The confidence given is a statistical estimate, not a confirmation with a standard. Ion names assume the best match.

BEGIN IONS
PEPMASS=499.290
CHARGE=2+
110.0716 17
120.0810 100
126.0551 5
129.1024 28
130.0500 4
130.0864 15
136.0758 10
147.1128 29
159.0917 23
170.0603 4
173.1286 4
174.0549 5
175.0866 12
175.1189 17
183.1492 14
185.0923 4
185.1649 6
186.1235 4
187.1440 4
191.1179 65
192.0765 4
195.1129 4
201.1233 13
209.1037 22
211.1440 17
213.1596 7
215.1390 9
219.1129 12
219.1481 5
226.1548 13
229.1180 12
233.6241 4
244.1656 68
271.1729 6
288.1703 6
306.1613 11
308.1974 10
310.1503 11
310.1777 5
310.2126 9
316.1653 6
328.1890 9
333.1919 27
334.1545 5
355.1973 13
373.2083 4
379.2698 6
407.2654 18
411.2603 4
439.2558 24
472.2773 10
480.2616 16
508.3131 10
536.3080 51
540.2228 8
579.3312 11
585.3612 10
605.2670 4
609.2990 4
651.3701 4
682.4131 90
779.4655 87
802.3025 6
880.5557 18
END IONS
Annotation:
| m/z | ion |
|---|---|
| 120.0810 | immonium F |
| 129.1024 | y1-H2O+ |
| 130.0864 | y1-NH3+ |
| 147.1128 | y1+ |
| 183.1492 | PL-CO internal |
| 185.1649 | LV-CO internal |
| 191.1179 | a2+ |
| 195.1129 | PP internal |
| 201.1233 | VE-CO internal |
| 211.1440 | PL internal |
| 213.1596 | LV internal |
| 219.1129 | b2+ |
| 226.1548 | y2-H2O+ |
| 229.1180 | VE internal |
| 244.1656 | y2+ |
| 288.1703 | a3+ |
| 308.1974 | PPL internal |
| 310.2126 | PLV internal |
| 316.1653 | b3+ |
| 355.1973 | y3-H2O+ |
| 373.2083 | y3+ |
| 407.2654 | PPLV internal |
| 439.2558 | PLVE internal |
| 472.2773 | y4+ |
| 536.3080 | PPLVE internal |
| 585.3612 | y5+ |
| 682.4131 | y6+ |
| 779.4655 | y7+ |
Candidates: {"AFPPLVEPK": "99%"}
PTMs: none | Protein match: Small ribosomal subunit protein mS23 (LOC118264727, A0A9R0EH93) | Residues: 39-47 | Neutral mass: 996.565 Da

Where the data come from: Species listed for the study: Spodoptera frugiperda and Trichoplusia ni. Experimental condition: strain: Sf21; material: cells; extract: tryptic peptides, high pH reversed-phase prefractionated; method: MaxQuant Andromeda peak list, HCD FTMS. The protease used was trypsin. The peak lists were processed by MaxQuant, which moves fragments of known charge to their 1+ m/z.